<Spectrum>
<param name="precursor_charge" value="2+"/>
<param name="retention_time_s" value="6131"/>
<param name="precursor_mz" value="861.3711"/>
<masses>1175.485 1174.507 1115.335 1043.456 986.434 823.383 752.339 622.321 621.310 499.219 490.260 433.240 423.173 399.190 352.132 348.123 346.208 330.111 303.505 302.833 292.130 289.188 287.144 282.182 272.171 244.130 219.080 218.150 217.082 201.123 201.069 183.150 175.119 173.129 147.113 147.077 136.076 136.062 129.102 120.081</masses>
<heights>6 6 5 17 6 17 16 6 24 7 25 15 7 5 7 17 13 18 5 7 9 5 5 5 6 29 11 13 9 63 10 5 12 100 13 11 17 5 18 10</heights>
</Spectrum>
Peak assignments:
147.113 y1
218.150 y2
289.188 y3
346.208 y4
433.240 y5
490.260 y6
621.310 y7
752.339 y8
823.383 y9
986.434 y10
1043.456 y11
1174.507 y12
201.123 b2
129.102 y1-H2O
173.129 a2
201.069 int(MS-H2O)
217.082 int(SE)
219.080 int(MS)
292.130 int(GYA)
330.111 int(MSE-H2O)
348.123 int(MSE)
352.132 int(MGY)
136.076 imm(Y)
Assignment: TVMSEMGYAMMGSGAAK - 0.99
Modified residues: none | Formula: C70H116N18O24S4 | Monoisotopic mass: 1720.7293 Da | Bond coverage: 13 of 16 | From protein: Cell division protein FtsZ (ftsZ, B4F106) | Species: Proteus mirabilis | Stretches of unproven order: T1-V2, M3-E5

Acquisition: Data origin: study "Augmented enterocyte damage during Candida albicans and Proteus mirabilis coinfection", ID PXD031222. Species in the dataset: Candida albicans and Proteus mirabilis HI4320. Recorded for this sample: strain: HI4320; medium: KBM cell culture medium; treatment: none (unconditioned medium); time: 5 h. The digestion used trypsin. Run on Q Exactive HF.